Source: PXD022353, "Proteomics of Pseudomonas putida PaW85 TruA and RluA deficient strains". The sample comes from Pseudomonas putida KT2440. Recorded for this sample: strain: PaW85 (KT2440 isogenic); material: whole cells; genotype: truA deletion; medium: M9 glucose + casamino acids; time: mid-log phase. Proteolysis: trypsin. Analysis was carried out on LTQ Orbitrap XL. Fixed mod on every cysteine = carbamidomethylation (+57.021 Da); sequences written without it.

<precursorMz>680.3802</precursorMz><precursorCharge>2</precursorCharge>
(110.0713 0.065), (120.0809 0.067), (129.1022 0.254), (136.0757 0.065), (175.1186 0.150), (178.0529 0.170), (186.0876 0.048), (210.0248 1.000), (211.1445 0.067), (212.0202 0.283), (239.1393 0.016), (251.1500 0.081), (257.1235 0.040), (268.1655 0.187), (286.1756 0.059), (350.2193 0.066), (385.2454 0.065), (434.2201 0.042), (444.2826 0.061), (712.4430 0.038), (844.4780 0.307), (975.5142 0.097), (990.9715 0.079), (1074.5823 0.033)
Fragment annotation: 129.10 y1-18, 268.17 b3-18, 286.18 b3, 385.25 b4, 444.28 y4, 844.48 y8, 975.51 y9, 1074.58 y10
Hits:
  ATIVMPTTTPSLK, highly likely
Modifications: none | Formula: C60H106N14O19S | Precursor error: -1.5 ppm | Matched intensity: 32% | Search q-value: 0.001 | Neutral mass: 1358.746 Da | Residues the ladder does not order: A1-I3, P6-T9, P10-K13